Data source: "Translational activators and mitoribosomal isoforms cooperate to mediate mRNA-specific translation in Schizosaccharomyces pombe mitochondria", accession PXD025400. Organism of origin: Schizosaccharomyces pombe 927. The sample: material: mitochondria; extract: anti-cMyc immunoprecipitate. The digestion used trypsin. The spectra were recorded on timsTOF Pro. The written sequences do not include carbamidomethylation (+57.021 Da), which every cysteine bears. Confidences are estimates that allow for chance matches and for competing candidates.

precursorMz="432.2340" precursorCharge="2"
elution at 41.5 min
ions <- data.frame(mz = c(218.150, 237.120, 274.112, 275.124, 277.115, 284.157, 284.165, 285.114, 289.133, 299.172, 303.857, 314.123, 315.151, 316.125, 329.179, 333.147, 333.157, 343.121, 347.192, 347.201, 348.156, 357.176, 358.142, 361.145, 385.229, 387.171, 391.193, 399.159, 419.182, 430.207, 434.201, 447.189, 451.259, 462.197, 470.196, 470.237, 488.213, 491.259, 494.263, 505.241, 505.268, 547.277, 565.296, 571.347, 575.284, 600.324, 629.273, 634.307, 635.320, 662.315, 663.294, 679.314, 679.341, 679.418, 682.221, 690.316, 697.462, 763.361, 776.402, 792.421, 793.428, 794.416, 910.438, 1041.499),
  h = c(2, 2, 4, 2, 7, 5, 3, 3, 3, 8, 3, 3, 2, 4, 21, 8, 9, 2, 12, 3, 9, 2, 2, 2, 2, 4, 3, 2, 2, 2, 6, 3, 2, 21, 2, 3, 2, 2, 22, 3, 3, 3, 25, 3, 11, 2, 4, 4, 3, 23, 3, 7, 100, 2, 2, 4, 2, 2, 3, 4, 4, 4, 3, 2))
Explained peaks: y2 +AK = 218.15, y3 +E = 347.19, y4 +F = 494.26, y5 +A = 565.30, y6 +N = 679.34, y7 +I = 792.42, b3 +AIN = 299.17, y3-H2O = 329.18, y6-NH3 = 662.32, int(NAF) = 333.16, int(AFE) = 348.16, int(NAFE) = 462.20
Assignment: AINAFEAK (prob. 99%)
Formula: C39H62N10O12 | Precursor mass error: -1.6 ppm | Matched intensity: 61% | Protein: ATP synthase subunit d, mitochondrial (atp7, O94390) | Residues whose order the peaks leave open: A7-K8